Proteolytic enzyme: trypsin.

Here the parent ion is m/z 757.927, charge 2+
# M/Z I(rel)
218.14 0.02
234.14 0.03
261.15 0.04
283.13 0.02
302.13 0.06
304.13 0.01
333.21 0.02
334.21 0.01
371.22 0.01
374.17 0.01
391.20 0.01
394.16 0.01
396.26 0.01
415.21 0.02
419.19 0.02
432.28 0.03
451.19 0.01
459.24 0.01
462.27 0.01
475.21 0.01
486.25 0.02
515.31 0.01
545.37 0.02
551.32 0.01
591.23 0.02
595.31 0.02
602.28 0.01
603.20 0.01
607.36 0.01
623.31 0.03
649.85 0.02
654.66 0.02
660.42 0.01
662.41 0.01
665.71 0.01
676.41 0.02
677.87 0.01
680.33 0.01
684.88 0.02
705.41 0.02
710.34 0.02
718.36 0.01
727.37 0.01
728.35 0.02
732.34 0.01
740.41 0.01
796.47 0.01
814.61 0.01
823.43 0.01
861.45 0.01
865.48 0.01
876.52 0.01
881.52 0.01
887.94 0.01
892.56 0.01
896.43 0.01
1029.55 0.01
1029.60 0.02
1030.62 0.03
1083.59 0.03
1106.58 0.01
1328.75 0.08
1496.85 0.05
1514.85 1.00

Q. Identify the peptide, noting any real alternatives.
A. SVDLAHSLFIVVSK
Confidence: very strong

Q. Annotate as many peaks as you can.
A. [(1514.85, "precursor"), (1328.75, "y12"), (302.13, "b3"), (432.28, "y4"), (623.31, "b6"), (1083.59, "b10"), (415.21, "b4"), (333.21, "y3"), (1029.60, "y9"), (486.25, "b5"), (684.88, "b13^2"), (545.37, "y5"), (705.41, "y13-H2O^2"), (710.34, "b7"), (515.31, "y9^2"), (823.43, "b8"), (607.36, "y11^2"), (892.56, "y8")]

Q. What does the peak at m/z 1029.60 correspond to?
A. m/z 1029.60 is identified as y9, representing the last 9 residues (HSLFIVVSK), charge 1+.

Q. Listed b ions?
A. b3, b4, b5, b6, b7, b8, b10 and b13.

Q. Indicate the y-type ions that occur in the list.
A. y3, y4, y5, y8, y9, y11 and y12.

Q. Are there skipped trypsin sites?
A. No site was missed.